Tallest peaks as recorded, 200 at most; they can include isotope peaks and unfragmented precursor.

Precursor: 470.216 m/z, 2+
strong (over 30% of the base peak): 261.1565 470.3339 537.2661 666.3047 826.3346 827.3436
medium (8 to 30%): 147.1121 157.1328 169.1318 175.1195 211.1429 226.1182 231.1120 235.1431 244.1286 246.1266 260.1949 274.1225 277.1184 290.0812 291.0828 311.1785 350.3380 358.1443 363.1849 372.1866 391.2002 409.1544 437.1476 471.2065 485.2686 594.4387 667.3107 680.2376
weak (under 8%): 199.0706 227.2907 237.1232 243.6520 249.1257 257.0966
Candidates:
1. IC(cam)EFENK: 99%
Modified residues: carbamidomethylation on C2
Theoretical neutral mass: 938.4168 Da
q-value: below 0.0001
Observed mass: 938.417 Da
Order not shown by the fragments: F4-E5
Peak assignments:
y(1) +K 147.11
y(2) +N 261.16
y(4) +FE 537.27
y(5) +E 666.30
y(6) +C(cam) 826.33
b(2) +IC(cam) 274.12
y(2)-NH3 244.13
y(3)-H2O 372.19
a(2) 246.13
int EF 277.12
int C(cam)E 290.08
int C(cam)EF 437.15
y(5) iso1 667.31
y(6) iso1 827.34

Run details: Experimental condition: organism: Bdellovibrio bacteriovorus; material: cells; extract: whole cell extract; method: Q Exactive, HCD, 120 min gradient. Digestion protease: trypsin. Tandem mass spectra were obtained by HCD.